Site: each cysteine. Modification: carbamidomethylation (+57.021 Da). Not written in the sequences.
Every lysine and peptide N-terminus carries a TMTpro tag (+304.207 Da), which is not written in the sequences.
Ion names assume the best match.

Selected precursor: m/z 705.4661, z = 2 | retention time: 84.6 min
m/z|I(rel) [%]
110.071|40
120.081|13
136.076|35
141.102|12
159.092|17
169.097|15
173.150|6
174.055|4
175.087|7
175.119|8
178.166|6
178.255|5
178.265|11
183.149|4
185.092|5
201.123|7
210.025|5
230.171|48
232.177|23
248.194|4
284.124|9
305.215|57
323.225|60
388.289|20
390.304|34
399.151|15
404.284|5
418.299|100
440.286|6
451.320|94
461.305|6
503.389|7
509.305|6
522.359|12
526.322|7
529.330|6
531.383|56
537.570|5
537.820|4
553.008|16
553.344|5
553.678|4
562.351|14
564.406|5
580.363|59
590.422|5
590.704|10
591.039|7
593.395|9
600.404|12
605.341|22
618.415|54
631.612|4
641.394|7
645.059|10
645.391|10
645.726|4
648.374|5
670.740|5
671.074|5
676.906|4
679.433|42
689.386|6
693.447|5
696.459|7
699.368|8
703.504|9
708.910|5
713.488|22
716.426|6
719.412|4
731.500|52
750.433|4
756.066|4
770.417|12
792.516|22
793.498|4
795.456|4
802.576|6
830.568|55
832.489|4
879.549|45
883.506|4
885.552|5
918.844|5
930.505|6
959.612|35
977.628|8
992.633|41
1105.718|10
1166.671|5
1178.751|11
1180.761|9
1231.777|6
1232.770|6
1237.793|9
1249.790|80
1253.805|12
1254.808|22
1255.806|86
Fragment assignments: {"y1": 451.32, "y2": 580.36, "y3": 679.43, "y4": 792.52, "y5": 879.55, "y6": 992.63, "b1": 418.30, "b2": 531.38, "b3": 618.42, "b4": 731.50, "b5": 830.57, "b6": 959.61, "y2-H2O": 562.35, "b3-H2O": 600.40, "b4-H2O": 713.49, "a1": 390.30, "a2": 503.39, "a3": 590.42, "a4": 703.50, "a5": 802.58, "parent-H2O²⁺": 696.46, "LS internal": 201.12, "whole tag": 305.22}
Proposed sequence: LLSLVEK (confidence 0.98)
Mods: only the fixed ones | Formula: C53[13C]14H118N10[15N]4O17 | Calculated mass: 1408.9150 Da | Matched intensity: 48% | Bond coverage: 6 of 6 | Order not fixed by the main ion series: none

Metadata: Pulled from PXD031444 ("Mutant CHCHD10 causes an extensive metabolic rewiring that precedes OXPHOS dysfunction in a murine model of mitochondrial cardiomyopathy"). The sample was obtained from Mus musculus. Sample details: material: heart. The protease used was trypsin. Fragmentation: HCD; instrument: Orbitrap Fusion Lumos.